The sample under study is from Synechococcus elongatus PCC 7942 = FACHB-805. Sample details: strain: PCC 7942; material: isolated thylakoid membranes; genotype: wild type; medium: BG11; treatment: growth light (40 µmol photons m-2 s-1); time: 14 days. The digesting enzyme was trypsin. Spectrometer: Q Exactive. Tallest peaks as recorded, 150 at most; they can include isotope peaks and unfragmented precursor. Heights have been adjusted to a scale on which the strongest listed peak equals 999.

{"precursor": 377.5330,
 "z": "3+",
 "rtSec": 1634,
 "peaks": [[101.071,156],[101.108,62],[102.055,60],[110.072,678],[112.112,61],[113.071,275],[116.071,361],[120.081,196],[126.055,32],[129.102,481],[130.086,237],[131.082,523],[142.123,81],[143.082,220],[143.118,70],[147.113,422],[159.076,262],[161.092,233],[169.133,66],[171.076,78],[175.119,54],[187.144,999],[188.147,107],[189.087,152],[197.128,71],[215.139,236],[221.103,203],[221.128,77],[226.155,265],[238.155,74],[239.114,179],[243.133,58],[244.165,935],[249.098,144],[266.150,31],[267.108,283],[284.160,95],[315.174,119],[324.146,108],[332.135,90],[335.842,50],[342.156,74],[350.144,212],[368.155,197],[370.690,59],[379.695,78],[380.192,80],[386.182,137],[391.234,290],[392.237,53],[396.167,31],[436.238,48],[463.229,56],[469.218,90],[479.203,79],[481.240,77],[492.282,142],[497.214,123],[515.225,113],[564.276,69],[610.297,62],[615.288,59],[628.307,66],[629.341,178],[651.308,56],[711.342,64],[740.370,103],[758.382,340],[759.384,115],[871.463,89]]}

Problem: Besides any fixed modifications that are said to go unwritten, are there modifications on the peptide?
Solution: No, there is none to report.

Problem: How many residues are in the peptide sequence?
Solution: 10 residues.

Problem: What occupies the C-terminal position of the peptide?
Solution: K (lysine).

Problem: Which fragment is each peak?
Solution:
y1: 147.113
y2: 244.165
y3: 391.234
y4: 492.282
y5: 629.341
y5^2+: 315.174
y6: 758.382
y6^2+: 379.695
y7: 871.463
y7^2+: 436.238
b2: 159.076
y1-H2O: 129.102
y1-NH3: 130.086
y2-H2O: 226.155
a2: 131.082
internal EHT-H2O: 350.144
internal EHT: 368.155
internal IEH: 380.192
internal HTF: 386.182
internal TIEH: 481.240
internal EHTF: 515.225
K immonium: 101.108
E immonium: 102.055
H immonium: 110.072
F immonium: 120.081
y3 isotope: 392.237
y6 isotope: 759.384

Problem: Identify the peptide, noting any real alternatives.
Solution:
1) ASTIEHTFPK - 0.99

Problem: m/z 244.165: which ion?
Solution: Identity of m/z 244.165: y2 - the last 2 residues (PK), charge 1+.

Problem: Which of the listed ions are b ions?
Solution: b2.

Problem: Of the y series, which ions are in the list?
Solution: y1, y2, y3, y4, y5, y6 and y7.